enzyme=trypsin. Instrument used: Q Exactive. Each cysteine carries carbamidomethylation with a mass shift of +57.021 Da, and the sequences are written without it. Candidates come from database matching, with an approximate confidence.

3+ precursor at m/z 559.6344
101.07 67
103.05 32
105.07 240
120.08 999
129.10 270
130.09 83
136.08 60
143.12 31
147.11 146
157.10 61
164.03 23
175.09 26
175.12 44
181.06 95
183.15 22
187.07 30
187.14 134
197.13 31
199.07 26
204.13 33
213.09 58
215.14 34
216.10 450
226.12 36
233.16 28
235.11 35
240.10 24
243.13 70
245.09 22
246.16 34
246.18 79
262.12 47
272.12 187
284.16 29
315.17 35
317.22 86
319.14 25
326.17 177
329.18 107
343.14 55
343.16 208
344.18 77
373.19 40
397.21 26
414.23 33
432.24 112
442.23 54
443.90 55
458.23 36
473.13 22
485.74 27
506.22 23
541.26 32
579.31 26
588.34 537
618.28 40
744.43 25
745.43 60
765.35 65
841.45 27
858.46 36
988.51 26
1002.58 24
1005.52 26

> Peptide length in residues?
Residues: 16.

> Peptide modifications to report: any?
No, none to report.

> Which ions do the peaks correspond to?
147.11  y1 +K
246.18  y2 +V
317.22  y3 +A
432.24  y4 +D
588.34  y6 +GV
744.43  y8 +GV
858.46  y9 +N
1005.52  y10 +F
216.10  b2 +SQ
329.18  b3 +L
458.23  b4 +E
129.10  y1-H2O
130.09  y1-NH3
414.23  y4-H2O
841.45  y9-NH3
988.51  y10-NH3
199.07  b2-NH3
541.26  b5-H2O
157.10  int. GV
187.07  int. DA
187.14  int. TI-CO
197.13  int. TI-H2O
215.14  int. TI
243.13  int. LE
262.12  int. FN
272.12  int. GVD
319.14  int. FNG
343.16  int. GVDA
101.07  Imm-Q
120.08  Imm-F

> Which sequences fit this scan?
SQLETIFNGVGVDAVK [high]

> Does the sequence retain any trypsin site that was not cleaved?
Count: 0.

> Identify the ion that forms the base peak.
It is Imm-F at m/z 120.08: the immonium ion of phenylalanine.

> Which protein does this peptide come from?
pyridoxal kinase (pdxK, A0A0B7GWD6, Treponema phagedenis), residues 62 to 77.

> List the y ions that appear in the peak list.
y1, y2, y3, y4, y6, y8, y9 and y10.